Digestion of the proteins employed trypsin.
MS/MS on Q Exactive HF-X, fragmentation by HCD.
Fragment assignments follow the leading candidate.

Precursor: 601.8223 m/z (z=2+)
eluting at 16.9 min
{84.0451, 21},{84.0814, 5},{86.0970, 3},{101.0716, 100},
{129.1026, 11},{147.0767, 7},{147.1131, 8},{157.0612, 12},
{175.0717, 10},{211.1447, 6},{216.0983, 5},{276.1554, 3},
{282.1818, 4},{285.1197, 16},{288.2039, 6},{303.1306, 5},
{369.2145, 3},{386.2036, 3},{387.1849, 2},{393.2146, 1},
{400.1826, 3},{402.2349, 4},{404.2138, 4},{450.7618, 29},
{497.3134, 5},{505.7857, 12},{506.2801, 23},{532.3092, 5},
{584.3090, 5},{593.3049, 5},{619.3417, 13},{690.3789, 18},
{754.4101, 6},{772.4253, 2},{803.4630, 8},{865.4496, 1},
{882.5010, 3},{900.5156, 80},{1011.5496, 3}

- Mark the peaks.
  - 84.0451: Imm-E-H2O
- 84.0814: Imm-K-NH3
- 86.0970: Imm-L/I
- 101.0716: Imm-Q
- 129.1026: y1-H2O
- 147.0767: a2
- 147.1131: y1
- 157.0612: b2-H2O
- 175.0717: b2
- 211.1447: int PL
- 216.0983: int SQ
- 276.1554: y2
- 282.1818: int PLA
- 285.1197: b3-H2O
- 303.1306: b3
- 369.2145: int PLAS
- 386.2036: y3-H2O
- 387.1849: y3-NH3
- 400.1826: b4
- 402.2349: y7²⁺
- 404.2138: y3
- 450.7618: y8²⁺
- 505.7857: y9-H2O²⁺
- 506.2801: y9-NH3²⁺
- 532.3092: y4
- 584.3090: b6
- 593.3049: parent-NH3²⁺
- 619.3417: y5
- 690.3789: y6
- 803.4630: y7
- 882.5010: y8-H2O
- 900.5156: y8
- 1011.5496: y9-NH3

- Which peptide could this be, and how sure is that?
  {"SSQPLASKQEK": 0.99}